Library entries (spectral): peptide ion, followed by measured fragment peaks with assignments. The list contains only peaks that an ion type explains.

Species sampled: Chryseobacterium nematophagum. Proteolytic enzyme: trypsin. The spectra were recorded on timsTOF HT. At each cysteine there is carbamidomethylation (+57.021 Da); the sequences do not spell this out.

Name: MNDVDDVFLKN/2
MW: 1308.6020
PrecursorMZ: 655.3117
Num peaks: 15
330.129 28 int. DVD
444.173 34 int. NDVD
477.198 34 int. DDVF
521.314 51 y4
620.380 42 y5
690.231 34 b6
718.386 23 y6-NH3
735.402 42 y6
761.315 19 a7
789.311 41 b7
850.431 100 y7
949.509 39 y8
1064.527 24 y9
1178.582 51 y10
1309.615 83 p
Match probability: 0.99

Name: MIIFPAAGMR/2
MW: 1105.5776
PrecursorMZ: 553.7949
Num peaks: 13
245.133 5 b2
301.659 3 y6²⁺
358.211 6 b3
374.242 2 int. IIF
434.216 7 y4
505.253 12 y5
505.290 3 b4
585.283 7 y6-NH3
602.309 100 y6
732.348 7 y7-NH3
749.374 66 y7
862.463 55 y8
975.537 3 y9
Match probability: 0.99

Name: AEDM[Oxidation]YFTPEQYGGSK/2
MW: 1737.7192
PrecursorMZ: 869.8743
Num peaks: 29
311.106 3 int. M[Oxidation]Y
316.108 3 b3
348.192 5 y4
426.132 3 int. DM[Oxidation]Y
463.148 11 b4
511.249 9 y5
573.198 4 int. DM[Oxidation]YF
598.217 17 a5
608.197 3 b5-H2O
626.215 16 b5
639.312 9 y6
709.284 4 b6-CH4SO
712.324 2 y12²⁺
745.285 6 a6
755.274 4 b6-H2O
768.343 3 y7
769.826 3 y13²⁺
773.281 18 b6
810.325 2 b7-CH4SO
846.330 3 a7
847.397 4 y8-H2O
856.317 7 b7-H2O
865.406 100 y8
874.327 31 b7
966.456 55 y9
1100.427 3 b9
1113.520 29 y10
1276.583 20 y11
1738.729 72 p
Match probability: 0.99